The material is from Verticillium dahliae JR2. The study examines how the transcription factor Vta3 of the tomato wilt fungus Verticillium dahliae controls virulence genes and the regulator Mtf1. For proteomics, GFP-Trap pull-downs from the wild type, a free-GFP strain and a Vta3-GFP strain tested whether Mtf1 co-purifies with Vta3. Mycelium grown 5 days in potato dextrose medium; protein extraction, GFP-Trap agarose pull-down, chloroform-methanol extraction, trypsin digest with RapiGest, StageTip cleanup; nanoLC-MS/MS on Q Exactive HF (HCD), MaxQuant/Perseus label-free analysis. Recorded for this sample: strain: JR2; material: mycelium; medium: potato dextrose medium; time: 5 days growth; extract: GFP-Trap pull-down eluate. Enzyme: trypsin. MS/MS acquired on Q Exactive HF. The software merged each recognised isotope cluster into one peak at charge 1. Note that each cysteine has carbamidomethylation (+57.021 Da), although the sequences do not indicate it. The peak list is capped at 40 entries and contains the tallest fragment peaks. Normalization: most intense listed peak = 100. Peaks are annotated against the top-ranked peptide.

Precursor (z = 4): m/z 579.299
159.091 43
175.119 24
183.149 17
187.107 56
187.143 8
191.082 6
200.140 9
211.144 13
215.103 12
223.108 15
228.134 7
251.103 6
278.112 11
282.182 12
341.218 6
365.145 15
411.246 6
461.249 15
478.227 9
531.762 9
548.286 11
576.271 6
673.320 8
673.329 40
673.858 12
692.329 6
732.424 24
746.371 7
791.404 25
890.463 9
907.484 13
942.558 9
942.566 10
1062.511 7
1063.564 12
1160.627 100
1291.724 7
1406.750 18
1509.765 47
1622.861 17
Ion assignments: [(175.119, "y1 +R"), (411.246, "y3 +HV"), (907.484, "y8"), (1063.564, "y10 +GV"), (1160.627, "y11 +P"), (673.858, "y12++ +W"), (1509.765, "y13 +Y"), (1622.861, "y14 +I"), (215.103, "b2 +DV"), (692.329, "b6"), (890.463, "y8-NH3"), (187.107, "a2"), (200.140, "int(NL-CO)"), (223.108, "int(SY-CO)"), (228.134, "int(NL)"), (251.103, "int(SY)"), (278.112, "int(YN)"), (341.218, "int(NLI)"), (365.145, "int(SYN)"), (478.227, "int(SYNL)"), (159.091, "immonium W")]
Ranking: {"DVSYNLIYWPGVPGRGEHVR": 0.90}
Modified residues: none; Share of listed intensity explained: 63%; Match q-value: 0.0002; Source protein: Glutathione S-transferase (BJF96_g5692, A0A2J8C1I6); Protein positions: 16-35; Taxon: Verticillium dahliae; Order taken from the database: D1-V2, S3-L6, G11-V12, P13-E17, H18-V19